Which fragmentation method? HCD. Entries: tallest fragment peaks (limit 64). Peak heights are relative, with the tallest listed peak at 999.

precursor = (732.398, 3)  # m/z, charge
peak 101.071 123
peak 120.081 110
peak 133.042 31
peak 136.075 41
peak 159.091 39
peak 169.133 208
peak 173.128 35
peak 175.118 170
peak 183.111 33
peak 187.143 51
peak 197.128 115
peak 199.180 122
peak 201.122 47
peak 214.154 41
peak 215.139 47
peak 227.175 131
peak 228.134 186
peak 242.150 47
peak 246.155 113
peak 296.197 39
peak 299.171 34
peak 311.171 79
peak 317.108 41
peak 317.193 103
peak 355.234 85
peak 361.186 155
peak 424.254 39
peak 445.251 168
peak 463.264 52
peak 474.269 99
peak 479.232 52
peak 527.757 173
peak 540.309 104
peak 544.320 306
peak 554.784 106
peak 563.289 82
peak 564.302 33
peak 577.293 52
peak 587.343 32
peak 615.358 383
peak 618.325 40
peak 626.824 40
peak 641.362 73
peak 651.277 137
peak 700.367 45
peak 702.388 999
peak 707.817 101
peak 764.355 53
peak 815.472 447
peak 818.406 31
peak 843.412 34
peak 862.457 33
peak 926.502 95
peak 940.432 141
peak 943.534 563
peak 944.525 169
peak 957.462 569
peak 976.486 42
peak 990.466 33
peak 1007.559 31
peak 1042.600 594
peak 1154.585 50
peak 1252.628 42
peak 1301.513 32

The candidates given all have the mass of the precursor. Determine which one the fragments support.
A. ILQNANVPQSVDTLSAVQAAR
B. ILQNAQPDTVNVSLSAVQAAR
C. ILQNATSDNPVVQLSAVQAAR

The answer is ILQNATSDNPVVQLSAVQAAR, option C. Per candidate, the matched b and y ions number 11 for A, 11 for B and 16 for C.

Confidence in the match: 0.99
Fragment ions: 702.388 = y7, 1042.600 = y10, 957.462 = b9, 943.534 = y9, 815.472 = y8, 615.358 = y6, 544.320 = y5, 169.133 = int. PV-CO, 228.134 = int. VQ, 175.118 = y1, 445.251 = y4, 940.432 = b9-NH3, 227.175 = b2, 101.071 = Q immonium, 199.180 = a2, 197.128 = int. PV, 246.155 = y2, 540.309 = b5, 317.193 = y3, 926.502 = y9-NH3, 355.234 = b3, 311.171 = int. NPV, 641.362 = b6, 463.264 = y9-H2O++, 242.150 = int. LQ, 201.122 = int. LS, 976.486 = y19-NH3++, 317.108 = int. SDN, 214.154 = int. LQ-CO, 424.254 = int. PVVQ, 296.197 = int. PVV, 173.128 = int. LS-CO, 843.412 = b8, 299.171 = int. AVQ, 183.111 = int. LS-H2O